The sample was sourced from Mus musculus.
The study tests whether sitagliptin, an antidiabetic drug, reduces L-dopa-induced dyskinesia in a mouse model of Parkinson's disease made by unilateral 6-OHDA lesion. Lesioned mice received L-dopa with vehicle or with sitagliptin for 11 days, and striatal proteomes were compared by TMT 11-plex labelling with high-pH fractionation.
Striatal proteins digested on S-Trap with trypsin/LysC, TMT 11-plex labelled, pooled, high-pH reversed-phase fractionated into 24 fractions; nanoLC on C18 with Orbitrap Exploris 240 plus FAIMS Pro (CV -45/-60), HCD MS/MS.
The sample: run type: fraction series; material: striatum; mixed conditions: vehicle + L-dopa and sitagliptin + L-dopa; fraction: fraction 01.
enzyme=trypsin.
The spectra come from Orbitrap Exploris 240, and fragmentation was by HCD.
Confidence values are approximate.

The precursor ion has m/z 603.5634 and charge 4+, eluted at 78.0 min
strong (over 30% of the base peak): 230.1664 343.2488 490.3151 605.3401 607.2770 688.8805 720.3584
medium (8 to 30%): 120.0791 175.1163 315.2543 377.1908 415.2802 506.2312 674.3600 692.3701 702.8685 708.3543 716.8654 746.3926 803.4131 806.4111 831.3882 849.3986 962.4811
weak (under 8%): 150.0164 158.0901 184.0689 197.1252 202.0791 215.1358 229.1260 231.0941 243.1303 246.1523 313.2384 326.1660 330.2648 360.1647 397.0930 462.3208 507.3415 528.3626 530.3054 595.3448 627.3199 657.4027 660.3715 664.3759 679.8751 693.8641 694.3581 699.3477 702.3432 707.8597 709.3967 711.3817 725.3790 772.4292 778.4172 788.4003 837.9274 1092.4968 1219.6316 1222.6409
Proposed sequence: [TMT6plex]-LFDSNNDGK[TMT6plex]LELTEMAR
Probability correct: 99%
Modifications: a TMT 6/10/11-plex tag on the N-terminus and a TMT 6/10/11-plex tag on K9
Theoretical neutral mass: 2410.2568 Da
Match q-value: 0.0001
Taxon: Mus musculus
Precursor neutral mass: 2410.224 Da
Stretches of unproven order: none
Fragment ions:
* 175.1163 = y1
* 246.1523 = y2
* 377.1908 = y3
* 506.2312 = y4
* 607.2770 = y5
* 720.3584 = y6
* 849.3986 = y7
* 962.4811 = y8
* 660.3715 = y9(2+)
* 688.8805 = y10(2+)
* 746.3926 = y11(2+)
* 803.4131 = y12(2+)
* 343.2488 = b1
* 490.3151 = b2
* 605.3401 = b3
* 692.3701 = b4
* 806.4111 = b5
* 1092.4968 = b8
* 725.3790 = b9(2+)
* 158.0901 = y1-NH3
* 229.1260 = y2-NH3
* 360.1647 = y3-NH3
* 702.3432 = y6-H2O
* 831.3882 = y7-H2O
* 679.8751 = y10-H2O(2+)
* 674.3600 = b4-H2O
* 788.4003 = b5-H2O
* 716.8654 = b9-NH3(2+)
* 837.9274 = b11-NH3(2+)
* 315.2543 = a1
* 462.3208 = a2
* 664.3759 = a4
* 778.4172 = a5
* 184.0689 = int. SN-H2O
* 197.1252 = int. LT-H2O
* 202.0791 = int. SN
* 215.1358 = int. LT
* 231.0941 = int. TE
* 243.1303 = int. LE
* 415.2802 = int. GK[TMT6plex]
* 528.3626 = int. GK[TMT6plex]L
* 530.3054 = int. DGK[TMT6plex]
* 657.4027 = int. GK[TMT6plex]LE
* 120.0791 = imm. F
* 230.1664 = tag ion